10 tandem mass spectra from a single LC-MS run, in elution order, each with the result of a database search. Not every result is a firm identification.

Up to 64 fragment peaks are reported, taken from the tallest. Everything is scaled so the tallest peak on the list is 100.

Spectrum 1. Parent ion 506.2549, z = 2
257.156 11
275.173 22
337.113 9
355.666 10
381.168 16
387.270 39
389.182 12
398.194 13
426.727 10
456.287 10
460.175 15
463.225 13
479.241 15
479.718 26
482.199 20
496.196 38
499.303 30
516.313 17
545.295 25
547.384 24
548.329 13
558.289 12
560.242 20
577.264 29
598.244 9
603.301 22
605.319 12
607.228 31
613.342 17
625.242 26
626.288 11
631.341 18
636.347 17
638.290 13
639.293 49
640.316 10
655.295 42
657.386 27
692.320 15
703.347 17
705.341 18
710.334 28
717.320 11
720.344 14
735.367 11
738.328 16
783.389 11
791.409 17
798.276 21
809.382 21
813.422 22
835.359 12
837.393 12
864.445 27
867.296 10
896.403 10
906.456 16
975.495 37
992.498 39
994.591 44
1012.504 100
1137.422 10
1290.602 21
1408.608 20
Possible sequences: {"DLKDEIVR + an aluminium ion in place of three protons (+23.958 Da) (site open)": "high"}
Ion assignments: 257.156 y2-17, 387.270 y3, 496.196 b4, 516.313 y4, 607.228 b5-18, 625.242 b5, 655.295 y5, 738.328 b6, 783.389 y6, 837.393 b7

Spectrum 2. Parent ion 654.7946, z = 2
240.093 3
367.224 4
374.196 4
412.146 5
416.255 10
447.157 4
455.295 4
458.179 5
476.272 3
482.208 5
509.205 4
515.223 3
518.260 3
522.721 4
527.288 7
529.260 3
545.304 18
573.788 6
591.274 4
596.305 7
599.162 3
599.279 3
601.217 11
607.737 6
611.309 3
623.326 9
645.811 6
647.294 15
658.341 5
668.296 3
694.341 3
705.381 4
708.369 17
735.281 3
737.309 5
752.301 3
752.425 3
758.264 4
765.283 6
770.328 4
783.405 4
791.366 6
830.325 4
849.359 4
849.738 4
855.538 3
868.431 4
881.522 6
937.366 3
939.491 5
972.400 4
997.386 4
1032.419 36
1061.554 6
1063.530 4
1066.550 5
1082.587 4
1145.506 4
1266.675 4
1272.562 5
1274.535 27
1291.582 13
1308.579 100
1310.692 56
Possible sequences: {"YLGQDYEQLR + an aluminium ion in place of three protons (+23.958 Da) (site open)": "high"}
Ion assignments: 416.255 y3, 527.288 y4-18, 545.304 y4, 601.217 b5, 708.369 y5, 830.325 y6-17, 1032.419 y8, 1145.506 y9, 1308.579 p

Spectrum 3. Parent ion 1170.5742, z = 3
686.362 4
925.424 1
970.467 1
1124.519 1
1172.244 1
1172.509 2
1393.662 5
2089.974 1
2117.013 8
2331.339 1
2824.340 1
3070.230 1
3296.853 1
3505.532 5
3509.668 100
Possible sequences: {"VGEAWQERPGAPRGGQ(deam)GDPAVPAQQPADPSTPER": "very low", "VGEAWQ(deam)ERPGAPRGGQGDPAVPAQQPADPSTPER": "very low"}
Same sequence; the site is what is uncertain.
Ion assignments for the leading candidate: 925.424 b18^2, 1393.662 y13, 2117.013 b21, 2824.340 b28, 3509.668 p

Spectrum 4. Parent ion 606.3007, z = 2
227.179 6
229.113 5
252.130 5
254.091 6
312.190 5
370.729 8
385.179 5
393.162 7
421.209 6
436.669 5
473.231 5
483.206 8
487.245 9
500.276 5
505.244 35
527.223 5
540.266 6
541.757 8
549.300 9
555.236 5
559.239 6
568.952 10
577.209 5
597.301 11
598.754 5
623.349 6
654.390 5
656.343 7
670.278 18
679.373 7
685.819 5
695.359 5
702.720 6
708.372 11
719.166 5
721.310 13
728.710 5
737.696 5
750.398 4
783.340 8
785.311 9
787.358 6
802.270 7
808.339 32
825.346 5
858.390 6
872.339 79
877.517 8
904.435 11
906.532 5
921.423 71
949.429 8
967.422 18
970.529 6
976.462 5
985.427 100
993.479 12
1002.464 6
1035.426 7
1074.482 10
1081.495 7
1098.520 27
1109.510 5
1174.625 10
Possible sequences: {"LLLSDM(ox)W(ox)SSK": "low"}
Ion assignments: 227.179 b2, 393.162 y6^2, 436.669 y7^2, 505.244 y4-18, 597.301 p-18^2, 670.278 y5, 721.310 y6-64, 785.311 y6, 872.339 y7, 921.423 y8-64, 967.422 y8-18, 985.427 y8, 1081.495 y9-17, 1098.520 y9

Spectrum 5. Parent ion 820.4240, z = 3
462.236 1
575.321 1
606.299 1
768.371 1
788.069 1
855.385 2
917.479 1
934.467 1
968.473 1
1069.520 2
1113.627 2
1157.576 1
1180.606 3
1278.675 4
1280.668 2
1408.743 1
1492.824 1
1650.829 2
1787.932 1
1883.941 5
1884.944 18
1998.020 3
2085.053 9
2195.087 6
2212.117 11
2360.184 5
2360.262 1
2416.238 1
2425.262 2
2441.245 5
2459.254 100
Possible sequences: {"VFQSLPHENKPLTLSNYQTN(deam)K": "low", "VFQSLPHENKPLTLSN(deam)YQTNK": "very low", "VFQSLPHENKPLTLSNYQ(deam)TNK": "very low"}
Same sequence; the site is what is uncertain.
Ion assignments for the leading candidate: 462.236 b4, 575.321 b5, 606.299 int. PHENK, 855.385 y7, 934.467 y16-17^2, 968.473 y8, 1069.520 y9, 1180.606 b10, 1650.829 y14, 1787.932 b16-18, 1884.944 y16, 1998.020 y17, 2085.053 y18, 2195.087 y19-18, 2360.184 y20, 2459.254 p

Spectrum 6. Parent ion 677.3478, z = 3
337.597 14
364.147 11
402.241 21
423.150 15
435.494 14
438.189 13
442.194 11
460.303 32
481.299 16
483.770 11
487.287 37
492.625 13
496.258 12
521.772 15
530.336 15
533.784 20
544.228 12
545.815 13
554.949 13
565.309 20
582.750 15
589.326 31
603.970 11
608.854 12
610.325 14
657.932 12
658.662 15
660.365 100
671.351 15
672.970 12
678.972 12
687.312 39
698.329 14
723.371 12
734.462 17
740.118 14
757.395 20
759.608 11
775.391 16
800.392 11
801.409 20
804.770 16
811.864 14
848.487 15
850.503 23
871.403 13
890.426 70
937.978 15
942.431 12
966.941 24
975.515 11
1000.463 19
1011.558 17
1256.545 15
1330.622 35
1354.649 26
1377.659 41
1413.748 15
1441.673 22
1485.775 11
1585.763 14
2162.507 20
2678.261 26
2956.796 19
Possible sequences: {"SAIVHLINYQDDAELATR at M+1": "high"}
PTMs: none
Calculated mass: 2028.0276 Da
Share of listed intensity explained: 26%
Order not fixed by the main ion series: S1-I7, E14-R18
Ion assignments: 589.326 y5, 660.365 y6, 671.351 p-17^3, 734.462 b7, 757.395 y7-18, 775.391 y7, 848.487 b8, 890.426 y8, 1000.463 y9-18, 1011.558 b9

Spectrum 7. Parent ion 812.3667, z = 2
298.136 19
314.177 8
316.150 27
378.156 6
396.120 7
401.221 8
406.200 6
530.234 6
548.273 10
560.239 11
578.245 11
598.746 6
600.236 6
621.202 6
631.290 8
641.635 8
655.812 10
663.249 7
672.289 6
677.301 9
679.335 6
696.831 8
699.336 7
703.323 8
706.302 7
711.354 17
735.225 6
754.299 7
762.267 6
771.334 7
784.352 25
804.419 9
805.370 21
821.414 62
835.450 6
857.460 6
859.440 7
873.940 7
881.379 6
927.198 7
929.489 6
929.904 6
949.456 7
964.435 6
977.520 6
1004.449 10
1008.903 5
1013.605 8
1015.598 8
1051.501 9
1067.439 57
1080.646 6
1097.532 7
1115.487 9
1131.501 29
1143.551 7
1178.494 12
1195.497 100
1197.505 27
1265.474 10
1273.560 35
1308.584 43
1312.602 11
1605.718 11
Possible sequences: {"DSLLQD(-h2o)GEFSM(ox)DLR": "very low", "DSLLQDGE(-h2o)FSM(ox)DLR": "very low"}
Same sequence; the site is what is uncertain.
Ion assignments for the leading candidate: 298.136 b3-18, 316.150 b3, 784.352 y6, 1067.439 y9, 1131.501 y10-64, 1178.494 y10-17, 1195.497 y10, 1308.584 y11

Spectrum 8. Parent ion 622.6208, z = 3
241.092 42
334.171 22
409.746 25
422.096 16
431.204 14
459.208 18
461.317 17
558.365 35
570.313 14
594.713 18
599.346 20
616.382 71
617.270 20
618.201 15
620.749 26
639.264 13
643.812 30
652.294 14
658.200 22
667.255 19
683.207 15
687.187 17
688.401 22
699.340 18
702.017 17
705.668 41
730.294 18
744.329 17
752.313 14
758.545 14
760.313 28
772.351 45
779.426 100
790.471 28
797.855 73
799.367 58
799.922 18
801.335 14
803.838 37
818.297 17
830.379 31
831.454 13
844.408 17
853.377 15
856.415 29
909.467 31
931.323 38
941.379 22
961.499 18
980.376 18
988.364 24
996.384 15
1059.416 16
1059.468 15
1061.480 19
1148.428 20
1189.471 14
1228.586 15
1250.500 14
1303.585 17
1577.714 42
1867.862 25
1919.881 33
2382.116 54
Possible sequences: none found

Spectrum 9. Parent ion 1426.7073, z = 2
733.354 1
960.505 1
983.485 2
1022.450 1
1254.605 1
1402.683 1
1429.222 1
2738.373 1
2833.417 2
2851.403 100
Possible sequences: {"NPNAM(ox)LVNLEEPLASTYQDILYQAK at M+1": "low"}
Ion assignments: 960.505 y8-18, 983.485 b9, 2851.403 p

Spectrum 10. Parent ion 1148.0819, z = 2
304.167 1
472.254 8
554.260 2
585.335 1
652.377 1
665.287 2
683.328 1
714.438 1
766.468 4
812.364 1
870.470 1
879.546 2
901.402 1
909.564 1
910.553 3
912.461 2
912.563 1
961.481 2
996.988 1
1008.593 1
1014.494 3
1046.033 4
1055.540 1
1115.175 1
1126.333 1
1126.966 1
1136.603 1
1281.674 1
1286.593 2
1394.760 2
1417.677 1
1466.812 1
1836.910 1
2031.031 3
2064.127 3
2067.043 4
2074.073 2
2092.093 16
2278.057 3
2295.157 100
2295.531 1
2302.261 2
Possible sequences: {"YTGPYTFALEDQPVKLPAVW": "high"}
PTMs: none
Calculated mass: 2294.1623 Da
Share of listed intensity explained: 68%
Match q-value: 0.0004
Termini: one end was not made by the enzyme
Order not fixed by the main ion series: Y1-T2, G3-A8, E10-Q12, P13-K15, P17-A18
Ion assignments: 304.167 y2, 472.254 y4, 585.335 y5, 665.287 b6-18, 812.364 b7-18, 901.402 b8, 909.564 y8, 912.461 b16^2, 1014.494 b9, 1046.033 b19^2, 1281.674 y11, 1394.760 y12, 2031.031 y18, 2074.073 b19-17, 2295.157 p

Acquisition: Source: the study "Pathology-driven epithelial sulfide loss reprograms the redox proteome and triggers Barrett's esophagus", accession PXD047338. This sample is of Homo sapiens origin. Biopsies lysed in HEN buffer with NBF-Cl; persulfidated proteins enriched (dimedone-based switch) or total proteome after methanol/chloroform precipitation; trypsin digestion, HLB desalting; nanoLC C18 gradient, timsTOF Pro 2 PASEF DDA; PEAKS Online. Experimental condition: material: esophageal biopsy. Proteins were cut into peptides with trypsin. Which instrument? timsTOF Pro 2.